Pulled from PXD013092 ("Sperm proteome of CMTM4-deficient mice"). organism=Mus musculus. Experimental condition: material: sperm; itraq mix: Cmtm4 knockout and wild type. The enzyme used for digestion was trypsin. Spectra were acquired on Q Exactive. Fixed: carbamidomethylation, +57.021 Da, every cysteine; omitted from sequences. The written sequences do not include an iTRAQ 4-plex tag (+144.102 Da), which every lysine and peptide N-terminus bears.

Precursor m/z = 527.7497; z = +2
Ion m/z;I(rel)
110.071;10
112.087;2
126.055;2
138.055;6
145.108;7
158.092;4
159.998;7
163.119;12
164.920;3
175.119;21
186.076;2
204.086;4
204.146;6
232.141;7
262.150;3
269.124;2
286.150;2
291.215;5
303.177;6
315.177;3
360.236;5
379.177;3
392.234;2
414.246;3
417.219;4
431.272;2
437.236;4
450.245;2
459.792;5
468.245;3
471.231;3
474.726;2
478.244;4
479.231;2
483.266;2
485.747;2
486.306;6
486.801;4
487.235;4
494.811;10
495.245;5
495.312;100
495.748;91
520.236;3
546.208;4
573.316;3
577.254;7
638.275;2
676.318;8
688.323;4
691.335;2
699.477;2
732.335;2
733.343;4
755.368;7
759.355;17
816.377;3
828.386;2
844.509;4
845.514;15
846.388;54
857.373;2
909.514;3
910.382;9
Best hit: SM[Oxidation]VCNQR [0.90]
Molecular formula: C37[13C]3H71N14[15N]O14S2 | Theoretical neutral mass: 1053.4817 Da | Precursor mass error: +2.9 ppm | Matched intensity: 38% | Protein match: Ly6/PLAUR domain-containing protein 4 (Lypd4, Q8BVP6) | Protein positions: 52-58 | Residues the ladder does not order: none
Fragment matches:
parent-CH4SO^2	495.748
y1	175.119
y6-CH4SO	759.355
y5	676.318
y4	577.254
b1	232.141
tag ion	145.108
y2	303.177
a1	204.146
y3	417.219
y1-NH3	158.092
b5-CH4SO	688.323
b3	478.244
b2-CH4SO	315.177
b2	379.177
b3-CH4SO	414.246
b6-CH4SO	816.377
immonium R-NH3	112.087
y2-NH3	286.150
a3	450.245
b4	638.275